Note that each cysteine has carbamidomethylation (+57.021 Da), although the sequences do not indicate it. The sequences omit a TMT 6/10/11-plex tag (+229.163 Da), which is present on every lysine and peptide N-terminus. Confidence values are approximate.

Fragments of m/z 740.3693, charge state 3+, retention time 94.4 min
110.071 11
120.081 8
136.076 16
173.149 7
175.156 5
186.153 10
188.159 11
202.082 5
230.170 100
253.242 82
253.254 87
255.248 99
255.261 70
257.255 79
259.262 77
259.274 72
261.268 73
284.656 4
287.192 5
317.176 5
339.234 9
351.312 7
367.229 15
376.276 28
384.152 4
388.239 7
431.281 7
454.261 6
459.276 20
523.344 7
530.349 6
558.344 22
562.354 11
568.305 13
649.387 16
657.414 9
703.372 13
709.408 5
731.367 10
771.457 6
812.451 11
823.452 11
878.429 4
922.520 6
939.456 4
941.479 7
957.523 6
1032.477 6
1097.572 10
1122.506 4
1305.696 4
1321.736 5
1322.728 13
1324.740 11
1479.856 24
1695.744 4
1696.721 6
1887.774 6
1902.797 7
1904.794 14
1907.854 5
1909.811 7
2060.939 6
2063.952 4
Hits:
- HSNYFEDREYSWK 90%
Molecular formula: C96[13C]8H145N23[15N]2O29 | Explained intensity: 23% | Backbone bonds with an ion: 10 of 12 | Measured neutral mass: 2218.086 Da
What each peak is:
  110.071 imm(H)
  120.081 imm(F)
  136.076 imm(Y)
  230.170 intact tag
  284.656 b3^2
  339.234 a1
  367.229 b1
  376.276 y1
  454.261 b2
  562.354 y2
  568.305 b3
  649.387 y3
  703.372 a4
  731.367 b4
  812.451 y4
  878.429 b5
  1122.506 b7

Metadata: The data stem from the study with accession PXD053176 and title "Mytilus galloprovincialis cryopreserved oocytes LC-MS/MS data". organism=Mytilus galloprovincialis. Recorded for this sample: material: oocytes; multiplexed conditions: seawater control, DMSO 1.5 M, ethylene glycol 1.5 M, each cryoprotectant with flash freezing or monitored slow freezing; fraction: 5. The digestion used trypsin. MS/MS acquired on LTQ Orbitrap Elite.